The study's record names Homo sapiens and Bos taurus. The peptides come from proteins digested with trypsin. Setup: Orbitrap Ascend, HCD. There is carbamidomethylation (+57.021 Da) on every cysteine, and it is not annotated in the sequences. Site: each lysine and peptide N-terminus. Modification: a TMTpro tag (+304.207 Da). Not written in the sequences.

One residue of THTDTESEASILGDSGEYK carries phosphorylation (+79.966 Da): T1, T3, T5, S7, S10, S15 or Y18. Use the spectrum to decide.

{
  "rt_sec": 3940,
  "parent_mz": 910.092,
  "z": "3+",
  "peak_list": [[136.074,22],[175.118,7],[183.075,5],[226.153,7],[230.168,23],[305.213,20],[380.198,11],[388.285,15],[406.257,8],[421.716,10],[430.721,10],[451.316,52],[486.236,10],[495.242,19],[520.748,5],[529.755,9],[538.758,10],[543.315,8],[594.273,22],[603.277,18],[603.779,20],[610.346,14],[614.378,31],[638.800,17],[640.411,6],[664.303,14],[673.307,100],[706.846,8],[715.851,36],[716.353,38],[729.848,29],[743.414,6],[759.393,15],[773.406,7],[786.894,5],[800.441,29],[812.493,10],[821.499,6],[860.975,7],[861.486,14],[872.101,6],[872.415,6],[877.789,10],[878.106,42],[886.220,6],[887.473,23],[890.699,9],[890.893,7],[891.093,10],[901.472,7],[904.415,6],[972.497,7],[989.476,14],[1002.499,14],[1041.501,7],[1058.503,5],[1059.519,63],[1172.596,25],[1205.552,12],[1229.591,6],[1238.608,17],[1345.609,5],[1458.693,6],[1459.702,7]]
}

It is on S10, making the peptide THTDTESEAS[Phospho]ILGDSGEYK. What is seen for b8 2+ at 603.277, b9 2+ at 638.800 and b8 at 1205.552 fits S10 and does not fit S7. ion(s): b6 2+ at 495.242, b8 2+ at 603.277 and b9 2+ at 638.800 | fits: S10 | does not fit: T5. Ion evidence (y5 at 887.473, y7 at 1059.519 and y8 at 1172.596) fits S10, not S15.

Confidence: very high, 99%
Matched peaks:
m/z 451.32: y1
m/z 614.38: y2
m/z 743.41: y3
m/z 800.44: y4
m/z 887.47: y5
m/z 1002.50: y6
m/z 1059.52: y7
m/z 1172.60: y8
m/z 406.26: b1
m/z 543.32: b2
m/z 759.39: b4
m/z 380.20: b4 2+
m/z 430.72: b5 2+
m/z 989.48: b6
m/z 495.24: b6 2+
m/z 538.76: b7 2+
m/z 1205.55: b8
m/z 603.28: b8 2+
m/z 638.80: b9 2+
m/z 1041.50: y7-H2O
m/z 421.72: b5-H2O 2+
m/z 486.24: b6-H2O 2+
m/z 1058.50: b7-H2O
m/z 529.76: b7-H2O 2+
m/z 594.27: b8-H2O 2+
m/z 1345.61: b10-H3PO4
m/z 673.31: b10-H3PO4 2+
m/z 1458.69: b11-H3PO4
m/z 729.85: b11-H3PO4 2+
m/z 872.42: b14-H3PO4 2+
m/z 904.42: parent-NH3 3+
m/z 136.07: immonium Y
m/z 305.21: whole tag
m/z 603.78: b8 2+ M+1
m/z 1459.70: b11-H3PO4 M+1